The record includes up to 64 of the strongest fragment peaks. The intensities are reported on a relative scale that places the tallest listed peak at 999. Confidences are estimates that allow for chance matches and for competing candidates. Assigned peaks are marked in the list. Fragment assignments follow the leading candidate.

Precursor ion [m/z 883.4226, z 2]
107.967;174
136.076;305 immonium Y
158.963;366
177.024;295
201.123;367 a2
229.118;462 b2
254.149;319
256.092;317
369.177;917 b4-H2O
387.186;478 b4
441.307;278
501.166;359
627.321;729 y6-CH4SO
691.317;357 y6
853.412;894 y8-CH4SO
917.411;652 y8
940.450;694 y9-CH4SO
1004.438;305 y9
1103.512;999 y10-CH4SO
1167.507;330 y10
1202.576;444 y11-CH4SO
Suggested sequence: LDASLVYSPEPSM(+15.99)ANR
Estimated confidence: high, 90%
Modified residues: oxidation on M13
Formula: C75H120N20O27S
Calculated mass: 1764.8353 Da
Matched intensity: 79%
Cleavages seen: 6 of 15
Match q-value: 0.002
From protein: Lactoperoxidase (Lpo, A0ABK0KX43)
Species: Rattus norvegicus
Observed mass: 1764.831 Da
Peptide ends: one end was not made by the enzyme

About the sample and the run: The analysed material came from Rattus norvegicus. Sample conditions: method: nanoLC-MS/MS, data-dependent acquisition, label-free. The proteins were cleaved with trypsin.